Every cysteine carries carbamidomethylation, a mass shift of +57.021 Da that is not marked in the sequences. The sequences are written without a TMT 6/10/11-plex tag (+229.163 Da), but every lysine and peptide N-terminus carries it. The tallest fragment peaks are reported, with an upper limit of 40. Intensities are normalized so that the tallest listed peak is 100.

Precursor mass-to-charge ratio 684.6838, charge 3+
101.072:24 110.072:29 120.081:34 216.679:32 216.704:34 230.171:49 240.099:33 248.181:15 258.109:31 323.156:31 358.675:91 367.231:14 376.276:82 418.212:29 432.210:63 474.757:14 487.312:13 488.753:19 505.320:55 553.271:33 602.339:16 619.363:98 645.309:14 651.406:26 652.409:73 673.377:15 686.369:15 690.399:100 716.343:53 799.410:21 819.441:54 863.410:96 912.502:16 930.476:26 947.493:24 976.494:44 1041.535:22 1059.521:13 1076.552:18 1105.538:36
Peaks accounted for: 376.276 [y1]; 505.320 [y2]; 619.363 [y3]; 690.399 [y4]; 819.441 [y5]; 947.493 [y6]; 1076.552 [y7]; 367.231 [b1]; 645.309 [b3]; 323.156 [b3++]; 716.343 [b4]; 358.675 [b4++]; 863.410 [b5]; 432.210 [b5++]; 976.494 [b6]; 488.753 [b6++]; 1105.538 [b7]; 553.271 [b7++]; 487.312 [y2-H2O]; 602.339 [y3-NH3]; 673.377 [y4-NH3]; 930.476 [y6-NH3]; 1059.521 [y7-NH3]; 799.410 [b5-CH4SO]; 912.502 [b6-CH4SO]; 1041.535 [b7-CH4SO]; 240.099 [internal-EQ-H2O]; 258.109 [internal-EQ]; 101.072 [imm(Q)]; 110.072 [imm(H)]; 120.081 [imm(F)]; 230.171 [whole tag]
Interpretation: HMM(ox)AFIEQEANEK, probability 0.50; else HM(ox)MAFIEQEANEK, probability 0.45

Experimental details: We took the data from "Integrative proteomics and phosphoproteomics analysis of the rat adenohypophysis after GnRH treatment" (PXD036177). Organism of origin: Rattus norvegicus. Sample conditions: material: adenohypophysis; multiplexed conditions: negative control and GnRH (gonadorelin) treated. Proteolysis was carried out with trypsin. The peptide ions were fragmented by HCD; the mass spectrometer was Q Exactive HF.